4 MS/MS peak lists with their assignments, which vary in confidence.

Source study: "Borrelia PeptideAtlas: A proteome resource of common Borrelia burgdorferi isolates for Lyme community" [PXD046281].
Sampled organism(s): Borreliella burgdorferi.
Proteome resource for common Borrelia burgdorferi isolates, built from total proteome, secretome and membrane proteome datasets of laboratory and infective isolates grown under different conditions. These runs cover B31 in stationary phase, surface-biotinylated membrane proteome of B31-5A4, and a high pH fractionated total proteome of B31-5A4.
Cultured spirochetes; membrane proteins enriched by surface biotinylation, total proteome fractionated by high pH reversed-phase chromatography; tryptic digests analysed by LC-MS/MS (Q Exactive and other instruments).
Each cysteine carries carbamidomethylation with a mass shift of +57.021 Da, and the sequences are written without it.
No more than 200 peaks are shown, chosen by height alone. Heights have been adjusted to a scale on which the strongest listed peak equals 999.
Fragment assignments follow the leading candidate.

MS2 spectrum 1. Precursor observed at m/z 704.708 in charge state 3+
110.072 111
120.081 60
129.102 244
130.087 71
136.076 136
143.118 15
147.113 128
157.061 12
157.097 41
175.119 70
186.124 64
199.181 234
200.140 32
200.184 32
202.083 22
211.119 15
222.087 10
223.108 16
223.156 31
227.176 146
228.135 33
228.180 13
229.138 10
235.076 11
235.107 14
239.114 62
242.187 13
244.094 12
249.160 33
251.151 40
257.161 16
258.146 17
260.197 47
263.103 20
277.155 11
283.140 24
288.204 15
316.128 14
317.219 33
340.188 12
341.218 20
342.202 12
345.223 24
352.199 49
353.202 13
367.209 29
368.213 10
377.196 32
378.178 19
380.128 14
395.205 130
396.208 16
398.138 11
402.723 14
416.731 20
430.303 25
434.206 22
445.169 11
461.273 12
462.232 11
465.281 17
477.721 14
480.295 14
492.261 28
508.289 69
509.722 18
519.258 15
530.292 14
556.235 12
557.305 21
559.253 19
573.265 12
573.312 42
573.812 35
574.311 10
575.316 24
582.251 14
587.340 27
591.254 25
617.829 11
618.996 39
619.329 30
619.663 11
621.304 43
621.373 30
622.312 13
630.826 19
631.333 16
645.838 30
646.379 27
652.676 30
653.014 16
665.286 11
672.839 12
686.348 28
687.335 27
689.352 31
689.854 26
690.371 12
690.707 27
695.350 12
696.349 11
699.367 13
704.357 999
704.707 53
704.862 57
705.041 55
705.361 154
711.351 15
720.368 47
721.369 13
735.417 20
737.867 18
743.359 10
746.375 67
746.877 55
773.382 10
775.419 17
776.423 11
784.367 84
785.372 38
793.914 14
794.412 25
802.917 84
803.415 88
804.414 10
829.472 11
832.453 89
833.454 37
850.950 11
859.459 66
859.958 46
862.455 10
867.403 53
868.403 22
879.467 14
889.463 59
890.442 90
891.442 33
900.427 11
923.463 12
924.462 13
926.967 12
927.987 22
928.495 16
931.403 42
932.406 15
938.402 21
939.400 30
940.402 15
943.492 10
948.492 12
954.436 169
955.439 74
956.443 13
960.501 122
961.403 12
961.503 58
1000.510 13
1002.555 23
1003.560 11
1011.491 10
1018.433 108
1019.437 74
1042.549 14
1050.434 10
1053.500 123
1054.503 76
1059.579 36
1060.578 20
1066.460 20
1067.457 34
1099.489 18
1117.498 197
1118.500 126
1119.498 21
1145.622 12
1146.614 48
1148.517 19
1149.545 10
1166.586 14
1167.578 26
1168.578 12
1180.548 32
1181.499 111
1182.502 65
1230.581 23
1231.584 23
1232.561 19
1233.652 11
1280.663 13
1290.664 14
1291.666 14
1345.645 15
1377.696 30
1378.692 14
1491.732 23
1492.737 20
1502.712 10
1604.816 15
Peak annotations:
- 147.113: y1+
- 260.197: y2+
- 461.273: y4+
- 575.316: y5+
- 832.453: y7+
- 416.731: y7++
- 1002.555: y9+
- 1059.579: y10+
- 530.292: y10++
- 1146.614: y11+
- 1233.652: y12+
- 1290.664: y13+
- 645.838: y13++
- 1377.696: y14+
- 689.352: y14++
- 1491.732: y15+
- 746.375: y15++
- 1604.816: y16+
- 802.917: y16++
- 859.459: y17++
- 573.312: y17+++
- 927.987: y18++
- 618.996: y18+++
- 652.676: y19+++
- 1166.586: b12+
- 129.102: y1-H2O+
- 130.087: y1-NH3+
- 242.187: y2-H2O+
- 557.305: y5-H2O+
- 686.348: y6-H2O+
- 687.335: y6-NH3+
- 1042.549: y10-NH3+
- 737.867: y15-NH3++
- 793.914: y16-H2O++
- 850.950: y17-NH3++
- 1149.545: b12-NH3+
- 202.083: internal SGG
- 228.135: internal GGI
- 316.128: internal NSN
- 341.218: internal IIN
- 352.199: internal THI
- 445.169: internal ENSN
- 465.281: internal THII
- 110.072: H immonium
- 229.138: internal GGI isotope
- 353.202: internal THI isotope
- 619.329: y18+++ isotope
- 619.663: y18+++ 2nd isotope
- 653.014: y19+++ isotope
- 689.854: y14++ isotope
- 746.877: y15++ isotope
- 794.412: y16-H2O++ isotope
- 803.415: y16++ isotope
- 833.454: y7+ isotope
- 859.958: y17++ isotope
- 928.495: y18++ isotope
- 1003.560: y9+ isotope
- 1060.578: y10+ isotope
- 1167.578: b12+ isotope
- 1168.578: b12+ 2nd isotope
- 1291.666: y13+ isotope
- 1378.692: y14+ isotope
- 1492.737: y15+ isotope
Interpretation: (ac)-ITHIINSGSSGGIKENSNLK with an M+1 precursor
Conf.: fairly high, 90%
Lower-ranked matches: none
Calculated monoisotopic mass: 2110.1018 Da; Precursor neutral mass: 2111.102 Da (M+1 peak); Order not fixed by the main ion series: K14-E15, S17-N18

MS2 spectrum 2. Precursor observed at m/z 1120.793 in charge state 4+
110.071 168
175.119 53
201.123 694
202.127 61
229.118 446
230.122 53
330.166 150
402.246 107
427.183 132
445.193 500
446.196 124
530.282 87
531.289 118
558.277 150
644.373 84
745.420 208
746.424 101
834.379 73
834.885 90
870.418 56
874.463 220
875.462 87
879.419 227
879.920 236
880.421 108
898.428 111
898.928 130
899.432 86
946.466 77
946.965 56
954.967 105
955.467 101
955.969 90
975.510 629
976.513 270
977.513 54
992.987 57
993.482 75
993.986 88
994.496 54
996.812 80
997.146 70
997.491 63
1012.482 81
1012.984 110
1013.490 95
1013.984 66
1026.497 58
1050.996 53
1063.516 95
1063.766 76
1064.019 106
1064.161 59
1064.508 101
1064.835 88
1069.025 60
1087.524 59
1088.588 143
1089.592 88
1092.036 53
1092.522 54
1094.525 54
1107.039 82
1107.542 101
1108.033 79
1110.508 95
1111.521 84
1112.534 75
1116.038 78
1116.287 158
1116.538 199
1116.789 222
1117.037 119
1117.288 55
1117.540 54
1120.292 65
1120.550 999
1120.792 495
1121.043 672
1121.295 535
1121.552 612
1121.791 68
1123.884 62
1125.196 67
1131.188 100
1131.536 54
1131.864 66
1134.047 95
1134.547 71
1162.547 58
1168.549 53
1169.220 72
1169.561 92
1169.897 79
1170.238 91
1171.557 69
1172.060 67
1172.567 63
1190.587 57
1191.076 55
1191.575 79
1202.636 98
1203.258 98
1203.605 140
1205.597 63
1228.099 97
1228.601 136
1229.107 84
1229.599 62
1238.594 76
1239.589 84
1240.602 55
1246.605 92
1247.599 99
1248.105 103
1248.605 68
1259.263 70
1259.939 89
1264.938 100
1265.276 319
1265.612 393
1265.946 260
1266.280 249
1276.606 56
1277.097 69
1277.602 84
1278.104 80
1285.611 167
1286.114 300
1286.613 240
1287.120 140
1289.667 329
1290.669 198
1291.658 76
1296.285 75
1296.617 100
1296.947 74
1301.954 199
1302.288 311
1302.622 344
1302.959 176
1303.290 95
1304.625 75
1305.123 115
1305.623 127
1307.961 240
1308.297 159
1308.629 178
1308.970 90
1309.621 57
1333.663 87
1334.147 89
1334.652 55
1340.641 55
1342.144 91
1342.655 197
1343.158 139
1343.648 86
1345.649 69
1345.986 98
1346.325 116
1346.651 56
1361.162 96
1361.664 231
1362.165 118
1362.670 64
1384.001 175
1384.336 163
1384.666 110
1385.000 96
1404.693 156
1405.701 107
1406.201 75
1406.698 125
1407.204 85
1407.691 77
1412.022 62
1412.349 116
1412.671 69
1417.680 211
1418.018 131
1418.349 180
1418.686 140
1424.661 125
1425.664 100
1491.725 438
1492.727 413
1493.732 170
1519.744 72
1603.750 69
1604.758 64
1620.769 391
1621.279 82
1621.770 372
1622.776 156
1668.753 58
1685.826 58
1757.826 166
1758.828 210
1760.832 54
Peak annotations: no assignments
Interpretation: unidentified
Precursor neutral mass: 4479.143 Da

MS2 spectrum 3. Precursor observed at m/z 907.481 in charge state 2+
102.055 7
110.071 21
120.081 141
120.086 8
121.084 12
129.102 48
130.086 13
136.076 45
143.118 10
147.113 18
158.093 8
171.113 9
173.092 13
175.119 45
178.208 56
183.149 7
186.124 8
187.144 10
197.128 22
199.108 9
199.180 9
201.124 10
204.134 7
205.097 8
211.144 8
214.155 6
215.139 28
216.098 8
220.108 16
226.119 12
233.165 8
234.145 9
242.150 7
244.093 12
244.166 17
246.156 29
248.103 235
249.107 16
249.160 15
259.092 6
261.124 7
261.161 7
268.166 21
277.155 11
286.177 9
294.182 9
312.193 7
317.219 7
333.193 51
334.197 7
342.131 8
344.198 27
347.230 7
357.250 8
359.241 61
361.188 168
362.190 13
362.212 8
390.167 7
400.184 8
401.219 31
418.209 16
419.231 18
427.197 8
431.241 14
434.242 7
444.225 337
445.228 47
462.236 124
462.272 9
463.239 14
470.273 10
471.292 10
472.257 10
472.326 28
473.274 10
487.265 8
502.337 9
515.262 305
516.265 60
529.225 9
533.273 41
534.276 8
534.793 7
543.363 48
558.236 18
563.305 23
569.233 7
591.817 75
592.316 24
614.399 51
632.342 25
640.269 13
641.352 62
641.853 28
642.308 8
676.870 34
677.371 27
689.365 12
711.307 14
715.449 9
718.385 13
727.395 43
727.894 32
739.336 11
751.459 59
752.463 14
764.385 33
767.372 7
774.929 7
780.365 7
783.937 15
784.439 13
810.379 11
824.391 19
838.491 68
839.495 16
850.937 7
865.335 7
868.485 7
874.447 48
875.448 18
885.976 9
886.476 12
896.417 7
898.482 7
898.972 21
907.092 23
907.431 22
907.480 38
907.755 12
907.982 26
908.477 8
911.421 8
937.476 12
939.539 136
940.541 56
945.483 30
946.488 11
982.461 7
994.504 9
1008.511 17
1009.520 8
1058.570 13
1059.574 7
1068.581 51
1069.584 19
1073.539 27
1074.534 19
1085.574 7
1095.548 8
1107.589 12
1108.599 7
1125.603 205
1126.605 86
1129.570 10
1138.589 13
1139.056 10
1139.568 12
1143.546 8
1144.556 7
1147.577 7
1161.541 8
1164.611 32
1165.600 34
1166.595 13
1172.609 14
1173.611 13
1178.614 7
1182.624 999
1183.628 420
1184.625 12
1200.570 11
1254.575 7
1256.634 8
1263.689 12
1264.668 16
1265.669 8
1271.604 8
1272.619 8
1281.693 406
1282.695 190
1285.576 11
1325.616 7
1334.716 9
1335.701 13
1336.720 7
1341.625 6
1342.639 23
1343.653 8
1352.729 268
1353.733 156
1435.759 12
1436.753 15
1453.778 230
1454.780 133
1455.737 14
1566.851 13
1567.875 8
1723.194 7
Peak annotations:
- 175.119: y1+
- 246.156: y2+
- 359.241: y3+
- 472.326: y4+
- 543.363: y5+
- 614.399: y6+
- 751.459: y7+
- 838.491: y8+
- 939.539: y9+
- 470.273: y9++
- 1068.581: y10+
- 534.793: y10++
- 1125.603: y11+
- 563.305: y11++
- 1182.624: y12+
- 591.817: y12++
- 1281.693: y13+
- 641.352: y13++
- 1352.729: y14+
- 676.870: y14++
- 1453.778: y15+
- 727.395: y15++
- 1566.851: y16+
- 783.937: y16++
- 158.093: y1-NH3+
- 1107.589: y11-H2O+
- 1164.611: y12-H2O+
- 1165.600: y12-NH3+
- 1263.689: y13-H2O+
- 1264.668: y13-NH3+
- 632.342: y13-H2O++
- 1334.716: y14-H2O+
- 1335.701: y14-NH3+
- 1435.759: y15-H2O+
- 718.385: y15-H2O++
- 774.929: y16-H2O++
- 143.118: internal AV-CO
- 171.113: internal AV
- 173.092: internal TA
- 187.144: internal LT-CO
- 197.128: internal LT-H2O
- 215.139: internal LT
- 233.165: internal FL-CO
- 244.093: internal GGE
- 261.161: internal FL
- 268.166: internal LTA-H2O
- 286.177: internal LTA
- 344.198: internal FLT-H2O
- 362.212: internal FLT
- 102.055: E immonium
- 110.071: H immonium
- 120.081: F immonium
- 121.084: F immonium isotope
- 592.316: y12++ isotope
- 641.853: y13++ isotope
- 677.371: y14++ isotope
- 727.894: y15++ isotope
- 752.463: y7+ isotope
- 784.439: y16++ isotope
- 839.495: y8+ isotope
- 940.541: y9+ isotope
- 1069.584: y10+ isotope
- 1108.599: y11-H2O+ isotope
- 1126.605: y11+ isotope
- 1166.595: y12-NH3+ isotope
- 1183.628: y12+ isotope
- 1184.625: y12+ 2nd isotope
- 1265.669: y13-NH3+ isotope
- 1282.695: y13+ isotope
- 1336.720: y14-NH3+ isotope
- 1353.733: y14+ isotope
- 1436.753: y15-H2O+ isotope
- 1454.780: y15+ isotope
- 1567.875: y16+ isotope
Interpretation: (ac)-GFLTAVGGETSHAAILAR with an M+1 precursor
Conf.: high, 99%
Lower-ranked matches: none
Calculated monoisotopic mass: 1811.9530 Da; Precursor neutral mass: 1812.947 Da (M+1 peak); Order not fixed by the main ion series: G1-F2

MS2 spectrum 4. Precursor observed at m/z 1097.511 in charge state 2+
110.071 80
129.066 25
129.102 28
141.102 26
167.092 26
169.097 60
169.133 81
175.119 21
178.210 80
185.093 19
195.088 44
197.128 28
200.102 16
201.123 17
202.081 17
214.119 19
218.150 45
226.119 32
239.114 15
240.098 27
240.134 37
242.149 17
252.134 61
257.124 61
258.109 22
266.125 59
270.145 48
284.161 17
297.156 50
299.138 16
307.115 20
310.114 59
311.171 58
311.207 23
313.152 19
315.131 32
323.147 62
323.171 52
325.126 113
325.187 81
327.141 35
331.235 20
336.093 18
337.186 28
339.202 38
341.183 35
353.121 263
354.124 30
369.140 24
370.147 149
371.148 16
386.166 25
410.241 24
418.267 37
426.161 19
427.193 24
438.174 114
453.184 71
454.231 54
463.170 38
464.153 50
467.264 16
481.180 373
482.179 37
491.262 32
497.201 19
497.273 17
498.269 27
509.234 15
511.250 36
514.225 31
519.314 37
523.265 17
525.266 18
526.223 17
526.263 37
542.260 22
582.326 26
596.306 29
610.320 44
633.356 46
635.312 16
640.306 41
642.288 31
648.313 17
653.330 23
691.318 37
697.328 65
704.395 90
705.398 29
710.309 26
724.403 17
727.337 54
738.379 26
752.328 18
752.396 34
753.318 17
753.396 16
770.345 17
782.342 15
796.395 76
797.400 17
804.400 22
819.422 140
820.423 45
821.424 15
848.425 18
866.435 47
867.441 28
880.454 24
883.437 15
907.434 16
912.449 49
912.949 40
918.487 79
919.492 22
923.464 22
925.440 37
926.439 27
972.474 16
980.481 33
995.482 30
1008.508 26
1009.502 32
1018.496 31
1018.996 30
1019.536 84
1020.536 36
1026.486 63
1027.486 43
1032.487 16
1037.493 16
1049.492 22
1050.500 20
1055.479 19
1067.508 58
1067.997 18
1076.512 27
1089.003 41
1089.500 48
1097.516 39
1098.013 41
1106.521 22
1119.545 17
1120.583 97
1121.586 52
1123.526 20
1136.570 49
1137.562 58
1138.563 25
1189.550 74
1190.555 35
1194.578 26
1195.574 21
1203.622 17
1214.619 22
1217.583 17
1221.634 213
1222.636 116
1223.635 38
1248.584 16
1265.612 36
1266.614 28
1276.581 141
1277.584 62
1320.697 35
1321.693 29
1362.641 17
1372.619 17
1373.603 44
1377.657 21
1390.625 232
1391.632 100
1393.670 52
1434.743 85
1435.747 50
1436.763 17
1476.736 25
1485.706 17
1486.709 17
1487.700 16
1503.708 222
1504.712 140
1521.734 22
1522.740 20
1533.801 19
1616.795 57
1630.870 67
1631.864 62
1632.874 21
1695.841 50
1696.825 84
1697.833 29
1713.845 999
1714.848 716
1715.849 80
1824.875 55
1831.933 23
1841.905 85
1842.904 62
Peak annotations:
- 175.119: y1+
- 523.265: y4+
- 697.328: y6+
- 796.395: y7+
- 925.440: y8+
- 1026.486: y9+
- 1189.550: y10+
- 1276.581: y11+
- 1390.625: y12+
- 1503.708: y13+
- 1616.795: y14+
- 1713.845: y15+
- 907.434: y8-H2O+
- 1372.619: y12-H2O+
- 1373.603: y12-NH3+
- 1485.706: y13-H2O+
- 1695.841: y15-H2O+
- 1696.825: y15-NH3+
- 848.425: y15-H2O++
- 1824.875: y16-H2O+
- 1089.003: parent-NH3++
- 1097.516: parent++
- 110.071: H immonium
- 797.400: y7+ isotope
- 926.439: y8+ isotope
- 1027.486: y9+ isotope
- 1089.500: parent-NH3++ isotope
- 1098.013: parent++ isotope
- 1190.555: y10+ isotope
- 1277.584: y11+ isotope
- 1391.632: y12+ isotope
- 1486.709: y13-H2O+ isotope
- 1487.700: y13-H2O+ 2nd isotope
- 1504.712: y13+ isotope
- 1697.833: y15-NH3+ isotope
- 1714.848: y15+ isotope
- 1715.849: y15+ 2nd isotope
Interpretation: (ac)-DGHQ(deam)PILNSYTEVSSSNFR
Conf.: medium, 80%
Lower-ranked matches: (ac)-DGHQPILNSYTEVSSSNFR with an M+1 precursor (very low, 5%)
A deamidated peptide is hard to tell from a heavier isotope of the unmodified one.
Precursor neutral mass: 2193.007 Da